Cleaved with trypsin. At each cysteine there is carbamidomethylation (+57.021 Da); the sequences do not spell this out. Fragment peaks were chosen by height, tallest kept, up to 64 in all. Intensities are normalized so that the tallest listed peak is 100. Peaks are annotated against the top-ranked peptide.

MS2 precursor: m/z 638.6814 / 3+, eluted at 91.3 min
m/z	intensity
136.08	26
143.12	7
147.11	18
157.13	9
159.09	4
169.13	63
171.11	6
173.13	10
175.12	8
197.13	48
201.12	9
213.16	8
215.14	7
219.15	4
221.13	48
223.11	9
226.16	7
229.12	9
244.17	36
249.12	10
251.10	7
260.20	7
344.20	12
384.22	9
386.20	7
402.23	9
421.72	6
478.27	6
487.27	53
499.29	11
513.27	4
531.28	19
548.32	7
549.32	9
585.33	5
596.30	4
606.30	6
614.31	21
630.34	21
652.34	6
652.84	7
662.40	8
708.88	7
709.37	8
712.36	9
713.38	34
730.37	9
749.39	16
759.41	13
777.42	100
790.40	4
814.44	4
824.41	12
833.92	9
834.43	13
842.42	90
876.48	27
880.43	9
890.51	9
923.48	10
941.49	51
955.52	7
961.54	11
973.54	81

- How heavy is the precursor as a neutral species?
  In daltons, 1913.022, from (m/z − 1.00728) × 3.

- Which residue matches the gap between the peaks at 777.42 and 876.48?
  The gap is 99.06, which matches valine (V), residue mass 99.07.

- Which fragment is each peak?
  y1+ (147.11), internal VP-CO (169.13), internal VP (197.13), internal ID-CO (201.12), y2-H2O+ (226.16), internal ID (229.12), y2+ (244.17), internal PVF (344.20), y4-H2O+ (384.22), b4+ (386.20), y4+ (402.23), b8++ (421.72), y9-H2O++ (478.27), y9++ (487.27), b5+ (499.29), y5-H2O+ (513.27), y5+ (531.28), b6-H2O+ (596.30), b6+ (614.31), y6+ (630.34), b7+ (713.38), y7-H2O+ (759.41), y7+ (777.42), b8-H2O+ (824.41), b8+ (842.42), y8+ (876.48), b9-H2O+ (923.48), b9+ (941.49), y9-H2O+ (955.52), y9+ (973.54)

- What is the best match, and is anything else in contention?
  AGEKIDVEVPVFVEGTPK 99%

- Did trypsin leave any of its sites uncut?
  Missed sites: 1, after K4.

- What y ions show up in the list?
  y1, y2, y4, y5, y6, y7, y8 and y9.

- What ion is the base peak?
  At m/z 777.42: y7+, corresponding to the last 7 residues (FVEGTPK), charge 1+.